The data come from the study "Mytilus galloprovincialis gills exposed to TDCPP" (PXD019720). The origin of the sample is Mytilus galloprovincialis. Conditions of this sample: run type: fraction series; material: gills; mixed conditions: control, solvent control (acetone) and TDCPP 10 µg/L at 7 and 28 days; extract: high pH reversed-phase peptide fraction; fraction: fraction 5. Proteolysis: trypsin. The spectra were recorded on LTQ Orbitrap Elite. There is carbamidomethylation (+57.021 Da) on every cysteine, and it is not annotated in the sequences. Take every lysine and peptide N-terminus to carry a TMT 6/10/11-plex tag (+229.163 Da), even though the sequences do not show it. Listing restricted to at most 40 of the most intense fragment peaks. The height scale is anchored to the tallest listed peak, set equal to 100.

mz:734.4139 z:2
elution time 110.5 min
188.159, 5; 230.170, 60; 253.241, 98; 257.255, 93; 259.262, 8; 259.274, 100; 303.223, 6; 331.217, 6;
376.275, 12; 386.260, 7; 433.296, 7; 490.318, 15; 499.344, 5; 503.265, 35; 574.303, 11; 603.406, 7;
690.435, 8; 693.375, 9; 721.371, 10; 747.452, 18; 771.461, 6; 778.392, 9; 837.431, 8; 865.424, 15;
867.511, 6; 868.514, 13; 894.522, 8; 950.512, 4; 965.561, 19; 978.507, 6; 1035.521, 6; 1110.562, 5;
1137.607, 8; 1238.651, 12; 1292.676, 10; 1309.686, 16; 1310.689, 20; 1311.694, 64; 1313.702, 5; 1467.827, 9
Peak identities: 376.275 -> y1; 433.296 -> y2; 490.318 -> y3; 603.406 -> y4; 690.435 -> y5; 747.452 -> y6; 894.522 -> y7; 965.561 -> y8; 1137.607 -> y10; 331.217 -> b1; 503.265 -> b3; 574.303 -> b4; 721.371 -> b5; 778.392 -> b6; 865.424 -> b7; 978.507 -> b8; 1035.521 -> b9; 303.223 -> a1; 693.375 -> a5; 837.431 -> a7; 950.512 -> a8; 1467.827 -> p; 230.170 -> tag ion
Best hit: TGDAFGSLGGK
Match probability: 99%
Close rivals: none
PTMs: only the fixed ones; Chemical formula: C59[13C]8H108N14[15N]2O20; Cleavages seen: 9 of 10; Protein match: Uncharacterized protein (MGAL_10B003980, A0A8B6EQN5); Observed mass: 1466.813 Da